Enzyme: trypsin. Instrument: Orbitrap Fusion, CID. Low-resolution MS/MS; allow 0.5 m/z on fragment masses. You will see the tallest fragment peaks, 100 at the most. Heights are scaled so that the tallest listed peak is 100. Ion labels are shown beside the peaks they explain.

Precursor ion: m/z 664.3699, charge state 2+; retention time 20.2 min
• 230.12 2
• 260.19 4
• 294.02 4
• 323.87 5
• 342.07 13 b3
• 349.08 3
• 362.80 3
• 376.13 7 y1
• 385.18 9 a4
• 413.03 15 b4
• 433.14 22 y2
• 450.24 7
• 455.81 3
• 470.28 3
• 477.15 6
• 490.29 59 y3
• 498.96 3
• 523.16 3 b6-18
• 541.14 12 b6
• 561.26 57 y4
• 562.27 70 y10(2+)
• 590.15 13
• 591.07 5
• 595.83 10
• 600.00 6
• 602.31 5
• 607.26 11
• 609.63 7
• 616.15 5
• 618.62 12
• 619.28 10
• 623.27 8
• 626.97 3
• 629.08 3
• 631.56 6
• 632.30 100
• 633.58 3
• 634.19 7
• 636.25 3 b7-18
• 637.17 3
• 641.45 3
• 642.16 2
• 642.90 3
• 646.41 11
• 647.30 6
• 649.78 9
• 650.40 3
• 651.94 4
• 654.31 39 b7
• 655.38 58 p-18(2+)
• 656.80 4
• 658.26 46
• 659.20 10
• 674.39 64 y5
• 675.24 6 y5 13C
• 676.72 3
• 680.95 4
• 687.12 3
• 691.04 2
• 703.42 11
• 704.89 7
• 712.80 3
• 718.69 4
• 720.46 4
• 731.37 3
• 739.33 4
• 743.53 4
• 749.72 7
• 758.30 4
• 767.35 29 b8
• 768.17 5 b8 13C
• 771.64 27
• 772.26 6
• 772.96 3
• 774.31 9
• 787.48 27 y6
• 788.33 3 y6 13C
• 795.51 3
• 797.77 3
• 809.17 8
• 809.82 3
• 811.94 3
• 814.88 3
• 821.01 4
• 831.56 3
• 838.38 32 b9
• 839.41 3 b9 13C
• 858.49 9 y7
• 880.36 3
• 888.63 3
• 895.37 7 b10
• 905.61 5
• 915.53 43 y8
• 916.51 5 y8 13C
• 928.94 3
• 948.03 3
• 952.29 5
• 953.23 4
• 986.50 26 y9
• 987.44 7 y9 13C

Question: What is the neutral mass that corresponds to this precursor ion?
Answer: A neutral mass of 1326.725 Da follows from (m/z − 1.00728) × 2.

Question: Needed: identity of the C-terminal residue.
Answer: Lysine (K)

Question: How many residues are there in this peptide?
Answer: Number of residues: 12.

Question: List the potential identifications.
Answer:
* M[Oxidation]GHAGAIIAGGK[TMT6plex] - 0.99

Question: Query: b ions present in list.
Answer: b3, b4, b6, b7, b8, b9 and b10.

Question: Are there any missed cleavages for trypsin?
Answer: The peptide contains none.